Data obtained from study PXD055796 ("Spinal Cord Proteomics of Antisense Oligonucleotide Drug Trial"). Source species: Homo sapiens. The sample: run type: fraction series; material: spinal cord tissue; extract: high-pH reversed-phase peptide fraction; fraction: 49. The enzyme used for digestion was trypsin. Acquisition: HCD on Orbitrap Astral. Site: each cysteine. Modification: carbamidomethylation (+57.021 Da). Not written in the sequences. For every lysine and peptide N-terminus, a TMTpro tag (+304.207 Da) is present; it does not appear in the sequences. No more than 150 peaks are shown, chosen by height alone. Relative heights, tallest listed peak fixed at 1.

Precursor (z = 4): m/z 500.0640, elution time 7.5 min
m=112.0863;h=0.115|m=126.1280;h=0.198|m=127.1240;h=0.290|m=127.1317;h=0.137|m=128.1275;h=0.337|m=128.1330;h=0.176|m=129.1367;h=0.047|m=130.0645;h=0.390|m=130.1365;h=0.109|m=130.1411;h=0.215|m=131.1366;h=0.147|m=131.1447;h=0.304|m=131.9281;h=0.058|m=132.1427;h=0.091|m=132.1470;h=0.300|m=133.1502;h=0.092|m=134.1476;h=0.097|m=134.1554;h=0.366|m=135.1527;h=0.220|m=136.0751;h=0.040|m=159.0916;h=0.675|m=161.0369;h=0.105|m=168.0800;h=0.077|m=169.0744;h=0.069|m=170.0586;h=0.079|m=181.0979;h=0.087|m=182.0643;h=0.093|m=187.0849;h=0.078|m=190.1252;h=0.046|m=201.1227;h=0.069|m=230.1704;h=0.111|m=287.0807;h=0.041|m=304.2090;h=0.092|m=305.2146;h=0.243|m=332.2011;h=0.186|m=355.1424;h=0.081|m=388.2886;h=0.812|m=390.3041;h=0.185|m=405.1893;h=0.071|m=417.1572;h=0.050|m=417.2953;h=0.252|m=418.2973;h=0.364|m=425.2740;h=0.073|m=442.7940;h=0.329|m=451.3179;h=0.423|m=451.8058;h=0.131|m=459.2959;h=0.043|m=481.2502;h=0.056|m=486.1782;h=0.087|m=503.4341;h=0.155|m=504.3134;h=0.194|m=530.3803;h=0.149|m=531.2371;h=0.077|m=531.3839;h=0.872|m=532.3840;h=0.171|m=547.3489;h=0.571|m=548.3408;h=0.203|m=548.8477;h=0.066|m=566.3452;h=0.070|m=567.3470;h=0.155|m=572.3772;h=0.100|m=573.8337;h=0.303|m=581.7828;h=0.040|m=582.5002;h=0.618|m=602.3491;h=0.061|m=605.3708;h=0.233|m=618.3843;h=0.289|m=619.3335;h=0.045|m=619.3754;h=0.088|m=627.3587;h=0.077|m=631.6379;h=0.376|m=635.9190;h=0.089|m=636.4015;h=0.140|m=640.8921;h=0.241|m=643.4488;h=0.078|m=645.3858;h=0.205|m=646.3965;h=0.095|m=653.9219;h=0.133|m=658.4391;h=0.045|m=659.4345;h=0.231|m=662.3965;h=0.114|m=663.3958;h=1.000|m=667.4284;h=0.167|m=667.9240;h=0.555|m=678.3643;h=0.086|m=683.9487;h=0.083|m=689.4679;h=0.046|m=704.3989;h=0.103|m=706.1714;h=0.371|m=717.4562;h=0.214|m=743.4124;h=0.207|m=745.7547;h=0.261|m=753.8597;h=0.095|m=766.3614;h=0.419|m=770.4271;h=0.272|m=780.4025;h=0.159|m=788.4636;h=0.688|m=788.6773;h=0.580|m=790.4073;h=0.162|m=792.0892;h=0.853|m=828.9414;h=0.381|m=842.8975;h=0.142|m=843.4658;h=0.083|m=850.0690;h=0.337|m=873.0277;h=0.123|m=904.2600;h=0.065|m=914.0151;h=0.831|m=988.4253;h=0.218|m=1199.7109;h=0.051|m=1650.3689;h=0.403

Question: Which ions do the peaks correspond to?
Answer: reporter 126.1280 | reporter 127.1240 | reporter 127.1317 | reporter 128.1275 | reporter 128.1330 | reporter 129.1367 | reporter 130.1365 | reporter 130.1411 | reporter 131.1366 | reporter 131.1447 | reporter 132.1427 | reporter 132.1470 | reporter 133.1502 | reporter 134.1476 | reporter 134.1554 | reporter 135.1527 | immonium W 159.0916 | tag ion 305.2146 | y3(2+) 332.2011 | a1 390.3041 | b1 418.2973 | y1 451.3179 | b2 531.3839 | b2 iso1 532.3840 | y2-H2O 548.3408 | y2 566.3452 | y5(2+) 605.3708 | int(ANK) 618.3843 | y6(2+) 640.8921 | y3-H2O 645.3858 | y3 663.3958 | b6(2+) 667.9240 | a3 689.4679 | b3 717.4562

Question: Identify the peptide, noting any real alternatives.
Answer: LLWANKPDK
Posterior probability: 0.99
Next best: n/a

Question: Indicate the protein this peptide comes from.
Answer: Sorting nexin-1 (SNX1, Q13596), residues 437 to 445.

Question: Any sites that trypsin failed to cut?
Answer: None present.

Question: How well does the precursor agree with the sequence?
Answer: Computed m/z 500.0646, giving -1.1 ppm error.

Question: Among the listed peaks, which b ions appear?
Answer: b1, b2, b3 and b6.